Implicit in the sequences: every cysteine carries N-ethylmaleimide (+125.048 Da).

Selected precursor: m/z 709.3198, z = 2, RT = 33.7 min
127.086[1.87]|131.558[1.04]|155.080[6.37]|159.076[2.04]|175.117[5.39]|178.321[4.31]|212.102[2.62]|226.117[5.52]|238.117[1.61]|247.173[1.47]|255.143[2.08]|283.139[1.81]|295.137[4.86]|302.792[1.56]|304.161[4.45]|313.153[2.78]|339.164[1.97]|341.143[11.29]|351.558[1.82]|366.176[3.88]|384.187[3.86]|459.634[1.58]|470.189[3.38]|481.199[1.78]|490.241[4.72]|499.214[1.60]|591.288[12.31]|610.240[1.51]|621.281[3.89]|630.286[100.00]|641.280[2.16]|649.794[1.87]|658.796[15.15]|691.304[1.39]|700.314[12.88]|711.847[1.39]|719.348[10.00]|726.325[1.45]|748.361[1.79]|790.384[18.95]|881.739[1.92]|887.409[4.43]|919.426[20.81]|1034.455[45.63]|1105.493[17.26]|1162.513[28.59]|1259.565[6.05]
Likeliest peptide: TGPGADEAQTWER, 99%
Chemical formula: C59H88N18O23
Theoretical neutral mass: 1416.6270 Da
Share of listed intensity explained: 92%
Bond coverage: 12 of 12
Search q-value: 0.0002
Observed mass: 1416.625 Da
Order not fixed by the main ion series: none
Fragment assignments:
| m/z | ion |
|---|---|
| 127.086 | internal-GP-CO |
| 155.080 | internal-GP |
| 159.076 | b2 |
| 175.117 | y1 |
| 212.102 | internal-GPG |
| 226.117 | internal-PGA |
| 238.117 | b3-H2O |
| 283.139 | internal-GPGA |
| 295.137 | b4-H2O |
| 304.161 | y2 |
| 313.153 | b4 |
| 341.143 | internal-PGAD |
| 366.176 | b5-H2O |
| 384.187 | b5 |
| 470.189 | internal-PGADE |
| 481.199 | b6-H2O |
| 490.241 | y3 |
| 499.214 | b6 |
| 591.288 | y4 |
| 621.281 | y11-H2O^2 |
| 630.286 | y11^2 |
| 649.794 | y12-H2O^2 |
| 658.796 | y12^2 |
| 700.314 | parent-H2O^2 |
| 719.348 | y5 |
| 790.384 | y6 |
| 919.426 | y7 |
| 1034.455 | y8 |
| 1105.493 | y9 |
| 1162.513 | y10 |
| 1259.565 | y11 |

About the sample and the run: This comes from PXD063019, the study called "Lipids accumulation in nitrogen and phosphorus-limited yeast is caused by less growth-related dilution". Species in the dataset: Yarrowia lipolytica and Rhodotorula toruloides. Conditions of this sample: strain: IFO0880; material: cells; method: label-free data-dependent acquisition, Orbitrap Fusion Lumos. The protein sample was treated with trypsin for digestion. Peptide fragmentation: HCD.